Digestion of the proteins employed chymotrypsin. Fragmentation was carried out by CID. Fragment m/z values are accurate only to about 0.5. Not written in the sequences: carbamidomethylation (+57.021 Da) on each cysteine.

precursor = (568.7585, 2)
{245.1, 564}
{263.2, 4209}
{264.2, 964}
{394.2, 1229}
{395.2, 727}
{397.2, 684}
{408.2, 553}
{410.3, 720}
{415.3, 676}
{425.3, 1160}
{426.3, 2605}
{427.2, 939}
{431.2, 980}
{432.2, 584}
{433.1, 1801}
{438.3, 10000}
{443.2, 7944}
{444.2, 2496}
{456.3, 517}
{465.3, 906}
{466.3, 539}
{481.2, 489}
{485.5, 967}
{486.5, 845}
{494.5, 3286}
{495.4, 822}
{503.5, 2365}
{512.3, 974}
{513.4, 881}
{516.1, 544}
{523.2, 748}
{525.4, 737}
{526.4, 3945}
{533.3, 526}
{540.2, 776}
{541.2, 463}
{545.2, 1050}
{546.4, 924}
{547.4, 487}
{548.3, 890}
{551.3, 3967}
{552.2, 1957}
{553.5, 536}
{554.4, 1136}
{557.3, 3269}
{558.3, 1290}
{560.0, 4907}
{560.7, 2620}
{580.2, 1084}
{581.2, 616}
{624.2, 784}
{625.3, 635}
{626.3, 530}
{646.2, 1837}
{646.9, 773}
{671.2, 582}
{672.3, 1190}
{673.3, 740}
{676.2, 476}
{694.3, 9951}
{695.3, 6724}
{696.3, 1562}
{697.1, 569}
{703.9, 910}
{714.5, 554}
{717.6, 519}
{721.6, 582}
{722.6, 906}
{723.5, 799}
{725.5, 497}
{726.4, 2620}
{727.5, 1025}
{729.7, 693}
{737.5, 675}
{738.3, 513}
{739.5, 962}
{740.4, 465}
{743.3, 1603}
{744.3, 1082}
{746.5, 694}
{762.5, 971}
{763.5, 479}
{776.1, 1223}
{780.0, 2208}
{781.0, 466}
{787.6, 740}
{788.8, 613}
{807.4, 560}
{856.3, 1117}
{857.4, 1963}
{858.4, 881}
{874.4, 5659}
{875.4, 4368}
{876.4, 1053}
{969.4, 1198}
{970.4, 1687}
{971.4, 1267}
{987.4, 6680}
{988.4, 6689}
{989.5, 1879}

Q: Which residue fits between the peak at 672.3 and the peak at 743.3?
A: Subtraction gives 71.0, which matches the residue mass of alanine (A) (71.0).

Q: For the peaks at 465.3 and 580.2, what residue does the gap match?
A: The residue mass of aspartate (D) is 115.0, which matches the gap of 114.9.

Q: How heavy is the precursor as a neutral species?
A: First m/z − 1.00728, then × 2: 1135.502 Da.

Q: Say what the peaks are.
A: 263.2 y2 +LM | 394.2 y3 +M | 465.3 y4 +A | 580.2 y5 +D | 694.3 y6 +N | 807.4 y7 +I | 443.2 b5 | 557.3 b6 +N | 672.3 b7 +D | 743.3 b8 +A | 874.4 b9 +M | 987.4 b10 +L | 245.1 y2-H2O | 676.2 y6-H2O | 425.3 b5-H2O | 426.3 b5-NH3 | 540.2 b6-NH3 | 856.3 b9-H2O | 857.4 b9-NH3 | 969.4 b10-H2O | 970.4 b10-NH3 | 415.3 a5 | 560.0 precursor-H2O++ | 427.2 b5-NH3 13C | 444.2 b5 13C | 558.3 b6 13C | 858.4 b9-NH3 13C | 971.4 b10-NH3 13C

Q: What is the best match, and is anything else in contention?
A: GGTNINDAMLM
How sure: 99%